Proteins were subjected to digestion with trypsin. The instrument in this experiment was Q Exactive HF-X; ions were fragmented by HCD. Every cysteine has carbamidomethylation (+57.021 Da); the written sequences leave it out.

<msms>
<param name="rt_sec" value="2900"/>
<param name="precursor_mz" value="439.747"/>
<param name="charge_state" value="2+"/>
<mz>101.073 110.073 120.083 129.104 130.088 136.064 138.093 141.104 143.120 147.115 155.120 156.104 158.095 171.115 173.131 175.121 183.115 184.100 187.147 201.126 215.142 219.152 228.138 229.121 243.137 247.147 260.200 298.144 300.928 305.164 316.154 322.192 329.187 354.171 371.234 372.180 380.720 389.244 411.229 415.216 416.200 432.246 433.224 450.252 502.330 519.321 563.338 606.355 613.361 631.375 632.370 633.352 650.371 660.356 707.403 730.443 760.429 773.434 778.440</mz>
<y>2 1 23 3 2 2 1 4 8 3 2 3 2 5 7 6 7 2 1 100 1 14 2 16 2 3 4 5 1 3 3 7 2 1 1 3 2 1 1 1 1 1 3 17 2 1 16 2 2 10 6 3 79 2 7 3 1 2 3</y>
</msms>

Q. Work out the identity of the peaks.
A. 175.121 (y1 +R), 322.192 (y2 +F), 450.252 (y3 +Q), 563.338 (y4 +L), 650.371 (y5 +S), 229.121 (b2 +DL), 316.154 (b3 +S), 158.095 (y1-NH3), 305.164 (y2-NH3), 433.224 (y3-NH3), 298.144 (b3-H2O), 411.229 (b4-H2O), 201.126 (a2), 329.187 (internal SLQ), 101.073 (imm(Q)), 120.083 (imm(F))

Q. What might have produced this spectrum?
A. {"DLSLQFR": "98%"}
Likely co-fragmented peptide: FVELELK/2 at m/z 439.26, with 147.115 (y1), 247.147 (b2), 260.200 (y2), 389.244 (y3), 502.330 (y4), 631.375 (y5), 730.443 (y6)